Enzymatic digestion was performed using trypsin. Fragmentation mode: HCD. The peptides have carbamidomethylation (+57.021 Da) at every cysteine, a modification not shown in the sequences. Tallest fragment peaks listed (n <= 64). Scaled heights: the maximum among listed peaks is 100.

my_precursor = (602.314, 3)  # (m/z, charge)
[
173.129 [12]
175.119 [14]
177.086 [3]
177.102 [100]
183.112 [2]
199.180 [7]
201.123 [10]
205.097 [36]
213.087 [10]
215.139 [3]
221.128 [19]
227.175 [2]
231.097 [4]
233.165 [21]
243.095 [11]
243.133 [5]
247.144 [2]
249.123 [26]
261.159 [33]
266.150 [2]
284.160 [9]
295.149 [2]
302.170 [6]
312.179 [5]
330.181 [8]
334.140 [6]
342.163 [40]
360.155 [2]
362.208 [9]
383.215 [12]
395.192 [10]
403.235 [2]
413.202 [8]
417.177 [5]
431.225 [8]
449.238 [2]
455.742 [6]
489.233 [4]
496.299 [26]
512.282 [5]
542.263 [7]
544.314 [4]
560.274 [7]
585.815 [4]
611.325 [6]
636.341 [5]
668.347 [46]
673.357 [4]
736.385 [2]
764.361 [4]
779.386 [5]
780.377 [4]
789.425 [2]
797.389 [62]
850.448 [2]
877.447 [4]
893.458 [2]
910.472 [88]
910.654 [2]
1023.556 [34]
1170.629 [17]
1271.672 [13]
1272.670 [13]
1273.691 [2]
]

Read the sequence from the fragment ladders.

With m/z 602.314 and charge 3+, the precursor has a neutral mass of 1803.920 Da.

Take water plus a proton (19.018) as the start and read the y series from the C-terminus:
y1 175.119: +156.101 = R
y2 312.179: +137.060 = H
y3 383.215: +71.036 = A
y4 496.299: +113.084 = L/I
y5 611.325: +115.026 = D
y6 668.347: +57.022 = G
y7 797.389: +129.042 = E
y8 910.472: +113.083 = L/I
y9 1023.556: +113.084 = L/I
y10 1170.629: +147.073 = F
y11 1271.672: +101.043 = T
Beyond the last y ion, up to the whole peptide (MH+): 533.26 = a gap, not read here

The b series goes from the N-terminus, and its starting value is a proton (1.007):
b2 205.097: +204.090 = possibly F + G (order not shown)
b3 334.140: +129.043 = E

The complement of y 1271.672 lies 200.12 from b 334.140: possibly L/I + S, or T + V (order not shown)

That gives [204.090]E[200.12]TFLLEGDLAHR; these steps do not settle the rest. I and L are not distinguished.

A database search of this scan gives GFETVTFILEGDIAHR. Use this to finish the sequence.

The gap of 204.090 is GF, calculated 204.090.
The gap of 200.12 is TV, calculated 200.116.
The peptide's calculated mass is 1803.916 Da.

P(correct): 0.99
Peak annotations:
173.129 → internal TV-CO
175.119 → y1
177.102 → a2
183.112 → internal TV-H2O
199.180 → internal IL-CO
201.123 → internal TV
205.097 → b2
213.087 → internal ET-H2O
215.139 → internal LE-CO
221.128 → internal TF-CO
227.175 → internal IL
231.097 → internal ET
233.165 → internal FI-CO
243.133 → internal LE
249.123 → internal TF
261.159 → internal FI
284.160 → internal TVT-H2O
295.149 → y2-NH3
302.170 → internal TVT
312.179 → y2
334.140 → b3
362.208 → internal TFI
383.215 → y3
417.177 → b4-H2O
449.238 → internal TVTF
455.742 → y8++
496.299 → y4
512.282 → y9++
585.815 → y10++
611.325 → y5
636.341 → y11++
668.347 → y6
764.361 → b7-H2O
779.386 → y7-H2O
797.389 → y7
877.447 → b8-H2O
910.472 → y8
1023.556 → y9
1170.629 → y10
1271.672 → y11
1272.670 → y11 iso1